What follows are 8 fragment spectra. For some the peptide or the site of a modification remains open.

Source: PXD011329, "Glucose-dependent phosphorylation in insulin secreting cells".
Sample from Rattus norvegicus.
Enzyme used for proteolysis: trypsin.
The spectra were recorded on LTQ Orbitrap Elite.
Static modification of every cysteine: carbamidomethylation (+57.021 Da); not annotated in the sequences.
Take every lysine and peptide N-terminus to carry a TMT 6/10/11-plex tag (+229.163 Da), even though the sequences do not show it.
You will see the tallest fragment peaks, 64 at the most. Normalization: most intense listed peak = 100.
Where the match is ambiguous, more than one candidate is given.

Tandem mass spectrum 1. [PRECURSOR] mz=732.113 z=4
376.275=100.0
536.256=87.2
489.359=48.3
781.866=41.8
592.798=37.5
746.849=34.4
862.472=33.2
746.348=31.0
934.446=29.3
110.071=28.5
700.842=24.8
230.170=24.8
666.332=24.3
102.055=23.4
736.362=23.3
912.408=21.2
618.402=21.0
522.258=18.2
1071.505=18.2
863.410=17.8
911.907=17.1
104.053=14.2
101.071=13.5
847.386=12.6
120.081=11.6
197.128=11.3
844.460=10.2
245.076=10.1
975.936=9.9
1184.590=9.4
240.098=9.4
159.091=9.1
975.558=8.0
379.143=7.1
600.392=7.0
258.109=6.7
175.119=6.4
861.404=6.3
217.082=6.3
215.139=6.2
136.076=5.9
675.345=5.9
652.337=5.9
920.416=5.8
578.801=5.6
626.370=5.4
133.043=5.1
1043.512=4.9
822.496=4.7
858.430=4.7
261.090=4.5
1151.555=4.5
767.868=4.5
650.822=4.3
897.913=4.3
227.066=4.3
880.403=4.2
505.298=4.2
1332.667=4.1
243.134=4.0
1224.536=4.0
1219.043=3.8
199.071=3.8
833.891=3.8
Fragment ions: y1 376.275, b7²⁺ 536.256, y2 489.359, b11²⁺ 781.866, b8²⁺ 592.798, b10²⁺ iso1 746.849, y5 862.472, b10²⁺ 746.348, b6 934.446, immonium H 110.071, tag ion 230.170, b9²⁺ 666.332, immonium E 102.055, b13²⁺ iso1 912.408, y3 618.402, b7 1071.505, b5 863.410, b13²⁺ 911.907, immonium M 104.053, immonium Q 101.071, b12²⁺ 847.386, immonium F 120.081, y5-H2O 844.460, int(ED) 245.076, b14²⁺ 975.936, b8 1184.590, int(EQ-H2O) 240.098, y6 975.558, int(FCA) 379.143, y3-H2O 600.392, int(EQ) 258.109, int(ED-CO) 217.082, int(IE-CO) 215.139, immonium C(cam) 133.043, a7 1043.512, int(ME) 261.090, int(ED-H2O) 227.066, b2 505.298, int(IE) 243.134, b18²⁺ 1219.043
Hits: {"FQQDDAHIFCAMEQIEDEIK": "99%"}
Mods: only the fixed ones; Calculated monoisotopic mass: 2924.4090 Da; Backbone bonds with an ion: 15 of 19; Measured neutral mass: 2924.423 Da

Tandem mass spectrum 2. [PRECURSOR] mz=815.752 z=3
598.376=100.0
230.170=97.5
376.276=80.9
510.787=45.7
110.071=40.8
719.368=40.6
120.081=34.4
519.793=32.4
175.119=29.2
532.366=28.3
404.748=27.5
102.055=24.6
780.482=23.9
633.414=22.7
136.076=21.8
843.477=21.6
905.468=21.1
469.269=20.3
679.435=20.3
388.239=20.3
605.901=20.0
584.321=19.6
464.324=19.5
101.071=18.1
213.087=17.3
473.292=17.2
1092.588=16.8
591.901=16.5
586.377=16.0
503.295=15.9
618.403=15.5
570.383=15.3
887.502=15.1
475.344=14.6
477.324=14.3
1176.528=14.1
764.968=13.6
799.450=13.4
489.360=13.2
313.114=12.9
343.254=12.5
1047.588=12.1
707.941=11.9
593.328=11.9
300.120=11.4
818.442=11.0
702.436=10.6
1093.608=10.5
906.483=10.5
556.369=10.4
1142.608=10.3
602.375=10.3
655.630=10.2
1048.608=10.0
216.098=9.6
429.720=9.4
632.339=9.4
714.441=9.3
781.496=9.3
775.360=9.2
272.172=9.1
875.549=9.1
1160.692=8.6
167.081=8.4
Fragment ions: b4 598.376, tag ion 230.170, y1 376.276, immonium F 120.081, y3 532.366, immonium E 102.055, y5 780.482, y4 633.414, b2 388.239, y9-H3PO4 1092.588, a4 570.383, y2 475.344, int(PDS) 300.120
Hits: {"GTPIPDSSSALGS(+79.97)GEFTGVK": "55%", "GTPIPDS(+79.97)SSALGSGEFTGVK": "25%", "GTPIPDSS(+79.97)SALGSGEFTGVK": "10%"}
The peaks do not settle the modification site.
Protein's organism: Rattus norvegicus; Measured neutral mass: 2444.234 Da

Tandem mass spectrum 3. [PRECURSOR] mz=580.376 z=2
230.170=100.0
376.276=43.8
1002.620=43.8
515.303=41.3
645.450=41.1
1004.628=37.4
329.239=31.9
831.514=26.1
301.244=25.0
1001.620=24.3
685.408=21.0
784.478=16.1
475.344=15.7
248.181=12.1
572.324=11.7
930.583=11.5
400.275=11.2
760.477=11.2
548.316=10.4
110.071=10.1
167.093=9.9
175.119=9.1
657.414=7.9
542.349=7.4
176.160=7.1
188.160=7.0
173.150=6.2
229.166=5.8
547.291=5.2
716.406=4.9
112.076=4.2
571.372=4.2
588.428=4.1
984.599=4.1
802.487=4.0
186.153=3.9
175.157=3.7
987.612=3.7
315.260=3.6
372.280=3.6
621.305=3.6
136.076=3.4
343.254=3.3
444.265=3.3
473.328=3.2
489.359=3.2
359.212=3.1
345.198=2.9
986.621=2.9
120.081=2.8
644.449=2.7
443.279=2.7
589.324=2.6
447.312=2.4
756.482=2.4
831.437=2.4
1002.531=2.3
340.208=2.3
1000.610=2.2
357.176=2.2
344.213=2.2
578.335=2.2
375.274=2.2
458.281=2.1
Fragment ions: tag ion 230.170, y1 376.276, b3 515.303, y4 645.450, b1 329.239, y6 831.514, a1 301.244, b5 685.408, b6 784.478, y2 475.344, b4 572.324, b2 400.275, y5 760.477, a5 657.414, prec-H2O²⁺ 571.372, y3 588.428, a2 372.280, a6 756.482, int(ADGL) 357.176
Hits: {"VADGLVK": "99%"}
Mods: only the fixed ones; Calculated monoisotopic mass: 1158.7378 Da; Backbone bonds with an ion: 6 of 6; Measured neutral mass: 1158.737 Da

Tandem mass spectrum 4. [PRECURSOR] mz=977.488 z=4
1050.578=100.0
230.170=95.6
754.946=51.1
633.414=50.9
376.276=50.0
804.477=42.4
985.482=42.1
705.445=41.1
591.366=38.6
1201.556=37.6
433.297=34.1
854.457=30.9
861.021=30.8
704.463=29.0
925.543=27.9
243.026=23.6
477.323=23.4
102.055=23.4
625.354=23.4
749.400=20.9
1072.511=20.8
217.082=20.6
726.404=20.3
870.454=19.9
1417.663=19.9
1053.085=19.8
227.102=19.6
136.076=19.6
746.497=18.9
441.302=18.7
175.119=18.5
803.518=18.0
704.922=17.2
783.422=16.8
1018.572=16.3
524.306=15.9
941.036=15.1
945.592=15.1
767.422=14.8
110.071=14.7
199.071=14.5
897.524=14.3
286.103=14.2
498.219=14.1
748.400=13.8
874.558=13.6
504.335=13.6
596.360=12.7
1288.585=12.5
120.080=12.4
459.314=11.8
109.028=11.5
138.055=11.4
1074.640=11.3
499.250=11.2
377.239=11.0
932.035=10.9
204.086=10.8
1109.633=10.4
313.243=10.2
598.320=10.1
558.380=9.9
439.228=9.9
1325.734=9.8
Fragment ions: y8 1050.578, tag ion 230.170, y10²⁺ 754.946, y1 376.276, y11²⁺ 804.477, b7 985.482, b9 1201.556, y2 433.297, y6 854.457, y12²⁺ 861.021, y13²⁺ 925.543, immonium E 102.055, b3 625.354, b8 1072.511, int(SE) 217.082, b4 726.404, b6 870.454, y16-H3PO4²⁺ 1053.085, immonium Y 136.076, int(TK-H2O) 441.302, b5 783.422, y15²⁺ 1018.572, b2 524.306, y5 767.422, int(SE-H2O) 199.071, y3 596.360, b10 1288.585, immonium F 120.080, int(TK) 459.314, b1 377.239, y17-H3PO4²⁺ 1109.633, int(VTK) 558.380
Hits: {"FFTTGSDSESESSLS(+79.97)GEELVTKPVSGNYGK": "85%", "FFTTGSDSESESS(+79.97)LSGEELVTKPVSGNYGK": "5%", "FFTTGSDSESES(+79.97)SLSGEELVTKPVSGNYGK": "5%"}
The peaks do not settle the modification site.
Mods: phosphorylation on S15; Calculated monoisotopic mass: 3905.9068 Da; Backbone bonds with an ion: 21 of 29; Protein's organism: Rattus norvegicus; Measured neutral mass: 3905.923 Da

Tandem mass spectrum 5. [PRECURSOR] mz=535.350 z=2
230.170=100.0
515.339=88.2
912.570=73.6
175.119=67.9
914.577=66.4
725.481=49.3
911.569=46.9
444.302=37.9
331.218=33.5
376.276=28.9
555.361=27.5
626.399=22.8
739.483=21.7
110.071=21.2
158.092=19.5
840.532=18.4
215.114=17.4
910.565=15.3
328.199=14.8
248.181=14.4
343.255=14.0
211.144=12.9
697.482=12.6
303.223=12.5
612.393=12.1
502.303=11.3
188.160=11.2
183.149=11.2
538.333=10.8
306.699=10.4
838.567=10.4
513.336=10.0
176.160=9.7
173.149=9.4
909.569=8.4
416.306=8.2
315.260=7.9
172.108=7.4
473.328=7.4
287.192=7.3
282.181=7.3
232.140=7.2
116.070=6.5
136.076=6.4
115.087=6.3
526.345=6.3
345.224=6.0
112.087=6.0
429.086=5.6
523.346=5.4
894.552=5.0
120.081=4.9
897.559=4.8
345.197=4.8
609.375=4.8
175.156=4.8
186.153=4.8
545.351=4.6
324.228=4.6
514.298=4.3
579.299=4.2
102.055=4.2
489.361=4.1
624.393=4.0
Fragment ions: tag ion 230.170, b3 515.339, y1 175.119, b5 725.481, b2 444.302, b1 331.218, y5 555.361, y6 626.399, y7 739.483, y1-NH3 158.092, y2-NH3 215.114, y3-NH3 328.199, int(PI) 211.144, a5 697.482, a1 303.223, b4 612.393, int(PI-CO) 183.149, y5-NH3 538.333, b6 838.567, a2 416.306, int(IAP) 282.181, y2 232.140, prec-H2O²⁺ 526.345, y3 345.224, immonium R-NH3 112.087, y6-NH3 609.375, int(PII) 324.228
Hits: {"TIAPIIGR": "99%"}
Mods: only the fixed ones; Calculated monoisotopic mass: 1068.6858 Da; Backbone bonds with an ion: 7 of 7; Protein's organism: Rattus norvegicus; Measured neutral mass: 1068.685 Da

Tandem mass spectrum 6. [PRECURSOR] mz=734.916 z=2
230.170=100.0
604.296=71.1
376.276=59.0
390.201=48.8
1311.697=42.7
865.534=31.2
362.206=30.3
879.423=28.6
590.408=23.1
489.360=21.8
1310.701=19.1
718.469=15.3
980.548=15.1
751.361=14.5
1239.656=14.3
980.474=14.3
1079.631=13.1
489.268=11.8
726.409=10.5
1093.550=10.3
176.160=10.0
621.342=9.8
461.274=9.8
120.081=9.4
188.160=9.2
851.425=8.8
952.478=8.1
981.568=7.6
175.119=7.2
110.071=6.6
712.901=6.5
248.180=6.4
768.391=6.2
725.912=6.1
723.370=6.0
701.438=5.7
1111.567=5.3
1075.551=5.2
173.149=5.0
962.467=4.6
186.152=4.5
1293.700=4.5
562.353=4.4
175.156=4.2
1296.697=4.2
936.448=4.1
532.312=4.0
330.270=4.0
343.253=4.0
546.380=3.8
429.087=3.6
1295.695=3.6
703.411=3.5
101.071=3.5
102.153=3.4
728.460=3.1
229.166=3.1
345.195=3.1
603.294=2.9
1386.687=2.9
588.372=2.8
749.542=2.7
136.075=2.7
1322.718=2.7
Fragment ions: tag ion 230.170, b3 604.296, y1 376.276, b1 390.201, y5 865.534, a1 362.206, b5 879.423, y3 590.408, y2 489.360, y4 718.469, b4 751.361, b6 980.474, y7 1079.631, b2 489.268, prec-NH3²⁺ 726.409, b7 1093.550, a2 461.274, immonium F 120.081, a5 851.425, a6 952.478, prec-H2O²⁺ 725.912, a4 723.370, y4-NH3 701.438, b7-H2O 1075.551, b6-H2O 962.467, immonium Q 101.071
Hits: {"CVDFQTLK": "99%"}
Mods: only the fixed ones; Calculated monoisotopic mass: 1467.8161 Da; Backbone bonds with an ion: 7 of 7; Protein's organism: Rattus norvegicus; Measured neutral mass: 1467.817 Da

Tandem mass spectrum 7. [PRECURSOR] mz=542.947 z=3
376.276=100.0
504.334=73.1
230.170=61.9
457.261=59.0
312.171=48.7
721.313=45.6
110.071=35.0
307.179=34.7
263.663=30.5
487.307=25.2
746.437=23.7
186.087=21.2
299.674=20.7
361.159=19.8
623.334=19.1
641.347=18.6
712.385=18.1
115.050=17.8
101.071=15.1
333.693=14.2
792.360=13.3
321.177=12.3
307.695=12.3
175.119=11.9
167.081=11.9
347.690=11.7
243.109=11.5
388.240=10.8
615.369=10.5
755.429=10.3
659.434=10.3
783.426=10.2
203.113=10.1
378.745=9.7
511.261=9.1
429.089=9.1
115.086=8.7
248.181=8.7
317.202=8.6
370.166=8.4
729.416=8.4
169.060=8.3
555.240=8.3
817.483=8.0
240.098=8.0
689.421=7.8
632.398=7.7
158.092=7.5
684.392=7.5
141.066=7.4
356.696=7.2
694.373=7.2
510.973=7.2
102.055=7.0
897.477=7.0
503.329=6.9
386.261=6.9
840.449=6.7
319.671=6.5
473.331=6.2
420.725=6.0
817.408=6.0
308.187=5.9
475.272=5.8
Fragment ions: y1 376.276, y2 504.334, tag ion 230.170, b3-H3PO4 457.261, b5-H2O 721.313, y2-NH3 487.307, y5 746.437, int(GQ) 186.087, b5-H3PO4 641.347, b6-H3PO4 712.385, int(GG) 115.050, immonium Q 101.071, b6-H2O 792.360, int(GGQ) 243.109, b2 388.240, y3-NH3 615.369, b7-H3PO4 783.426, b1 317.202, y5-NH3 729.416, b3 555.240, y6 817.483, y4 689.421, y3 632.398, int(GQ-CO) 158.092, b9-H3PO4 897.477, b8-H3PO4 840.449, y3-NH3²⁺ 308.187
Hits: {"SAS(+79.97)PSAAGGQQK": "98%"}
Mods: phosphorylation on S3; Calculated monoisotopic mass: 1625.8180 Da; Backbone bonds with an ion: 9 of 11; Protein's organism: Rattus norvegicus; Measured neutral mass: 1625.819 Da

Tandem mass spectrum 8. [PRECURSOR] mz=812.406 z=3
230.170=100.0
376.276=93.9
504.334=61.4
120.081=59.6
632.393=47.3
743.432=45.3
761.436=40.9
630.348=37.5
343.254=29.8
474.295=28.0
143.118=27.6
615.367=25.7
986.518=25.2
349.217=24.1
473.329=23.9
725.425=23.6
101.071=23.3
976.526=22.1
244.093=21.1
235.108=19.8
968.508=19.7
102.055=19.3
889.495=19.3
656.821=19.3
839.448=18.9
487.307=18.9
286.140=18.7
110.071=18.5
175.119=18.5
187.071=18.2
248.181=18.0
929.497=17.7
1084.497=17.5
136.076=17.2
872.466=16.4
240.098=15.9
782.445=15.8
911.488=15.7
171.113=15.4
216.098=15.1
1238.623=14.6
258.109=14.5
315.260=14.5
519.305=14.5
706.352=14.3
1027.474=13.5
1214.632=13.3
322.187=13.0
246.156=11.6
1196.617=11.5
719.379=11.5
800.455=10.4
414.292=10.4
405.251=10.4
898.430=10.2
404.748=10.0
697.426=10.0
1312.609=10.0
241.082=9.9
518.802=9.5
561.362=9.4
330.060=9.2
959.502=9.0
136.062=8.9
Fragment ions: tag ion 230.170, y1 376.276, y2 504.334, immonium F 120.081, y3 632.393, b5-H3PO4 743.432, y4 761.436, b4-H3PO4 630.348, b1 343.254, b2 474.295, int(IG-CO) 143.118, y3-NH3 615.367, b8-H3PO4 986.518, immonium Q 101.071, y6 976.526, int(GEG) 244.093, int(FS) 235.108, immonium E 102.055, y5 889.495, y2-NH3 487.307, int(GID) 286.140, int(GE) 187.071, b7-H3PO4 929.497, b8 1084.497, y5-NH3 872.466, int(QE-H2O) 240.098, int(IG) 171.113, int(SQ) 216.098, y8 1238.623, int(QE) 258.109, a1 315.260, b7 1027.474, b10-H3PO4 1214.632, b6-H3PO4 800.455, b6 898.430, b10 1312.609, y6-NH3 959.502
Hits: {"IMSS(+79.97)IGEGIDFSQEQQK": "70%", "IMS(+79.97)SIGEGIDFSQEQQK": "30%"}
The peaks do not settle the modification site.
Protein's organism: Rattus norvegicus; Measured neutral mass: 2434.196 Da